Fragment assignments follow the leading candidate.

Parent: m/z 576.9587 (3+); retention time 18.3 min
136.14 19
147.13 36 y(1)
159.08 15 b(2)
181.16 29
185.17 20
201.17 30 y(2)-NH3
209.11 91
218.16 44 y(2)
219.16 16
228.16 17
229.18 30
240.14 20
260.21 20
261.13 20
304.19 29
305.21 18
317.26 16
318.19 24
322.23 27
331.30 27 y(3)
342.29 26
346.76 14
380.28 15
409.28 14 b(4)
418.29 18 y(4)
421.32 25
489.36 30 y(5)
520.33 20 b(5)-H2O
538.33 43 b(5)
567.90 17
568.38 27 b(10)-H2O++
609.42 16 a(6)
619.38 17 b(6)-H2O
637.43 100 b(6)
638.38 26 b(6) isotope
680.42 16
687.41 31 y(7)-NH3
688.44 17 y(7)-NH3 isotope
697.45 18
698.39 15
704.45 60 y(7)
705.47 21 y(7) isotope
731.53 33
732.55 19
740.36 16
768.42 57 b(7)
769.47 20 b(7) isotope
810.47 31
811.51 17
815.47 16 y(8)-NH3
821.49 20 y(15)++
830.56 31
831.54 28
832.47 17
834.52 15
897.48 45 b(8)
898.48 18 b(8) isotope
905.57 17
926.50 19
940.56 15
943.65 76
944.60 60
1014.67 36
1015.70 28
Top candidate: SALHEVMEQQSASIAK
How sure: very strong, 99%
Also possible: none
Mods: none
Elemental formula: C72H121N21O26S
Mass error: +1.8 ppm
Taxon: Nitrosopumilus maritimus
Observed mass: 1727.854 Da
Residues whose order the peaks leave open: L3-H4, Q10-S11

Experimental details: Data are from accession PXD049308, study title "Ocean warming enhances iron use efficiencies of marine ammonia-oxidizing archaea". This sample is of Nitrosopumilus maritimus SCM1 origin. Mid-exponential cells; proteins extracted by modified bead-beating method, trypsin digested; LC-MS/MS on Dionex nanoLC coupled to Thermo Orbitrap Fusion. Conditions of this sample: strain: SCM1; material: whole cells; medium: trace metal clean medium with 1 mM ammonia. The protease used was trypsin. MS instrument: Orbitrap Fusion. Fragment masses are of low resolution, good to about 0.5 m/z.